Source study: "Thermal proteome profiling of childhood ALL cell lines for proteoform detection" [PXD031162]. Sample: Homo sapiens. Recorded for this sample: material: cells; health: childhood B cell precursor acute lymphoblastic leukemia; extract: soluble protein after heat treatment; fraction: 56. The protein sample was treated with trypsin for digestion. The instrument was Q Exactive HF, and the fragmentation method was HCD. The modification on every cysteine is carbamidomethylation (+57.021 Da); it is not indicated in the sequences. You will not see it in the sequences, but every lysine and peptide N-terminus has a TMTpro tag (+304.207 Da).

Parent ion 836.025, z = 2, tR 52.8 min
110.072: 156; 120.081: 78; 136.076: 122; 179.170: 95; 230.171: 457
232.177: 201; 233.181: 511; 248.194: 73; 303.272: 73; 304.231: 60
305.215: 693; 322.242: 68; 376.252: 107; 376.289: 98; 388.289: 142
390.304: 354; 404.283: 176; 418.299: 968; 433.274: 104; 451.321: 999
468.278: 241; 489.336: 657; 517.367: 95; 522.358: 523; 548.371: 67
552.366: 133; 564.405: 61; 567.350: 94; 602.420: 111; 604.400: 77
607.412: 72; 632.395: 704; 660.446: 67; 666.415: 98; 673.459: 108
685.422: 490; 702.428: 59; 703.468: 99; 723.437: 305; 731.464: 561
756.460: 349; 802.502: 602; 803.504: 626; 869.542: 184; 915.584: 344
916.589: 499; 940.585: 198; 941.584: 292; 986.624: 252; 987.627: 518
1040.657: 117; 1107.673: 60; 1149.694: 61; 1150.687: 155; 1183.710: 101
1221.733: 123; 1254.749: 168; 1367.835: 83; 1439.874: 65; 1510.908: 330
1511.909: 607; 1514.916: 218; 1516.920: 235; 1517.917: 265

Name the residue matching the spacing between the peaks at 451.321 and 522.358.
The distance between the peaks is 71.037, which fits the residue mass of alanine (A), 71.037.

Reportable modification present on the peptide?
Yes. Reportable: methylation on E3.

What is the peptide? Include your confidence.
{"LAE[Methyl]VALAYAK": "fairly high"}

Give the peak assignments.
y1 at 451.32, b1 at 418.30, b3 at 632.40, whole tag at 305.22, b2 at 489.34, b5 isotope at 803.50, b5 at 802.50, b4 at 731.46, y2 at 522.36, y3 at 685.42, a1 at 390.30, y4 at 756.46, b6 at 915.58, b7 at 986.62, y6 at 940.59, y5 at 869.54, immonium Y at 136.08, a4 at 703.47, a3 at 604.40, b8 at 1149.69

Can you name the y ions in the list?
y1, y2, y3, y4, y5 and y6.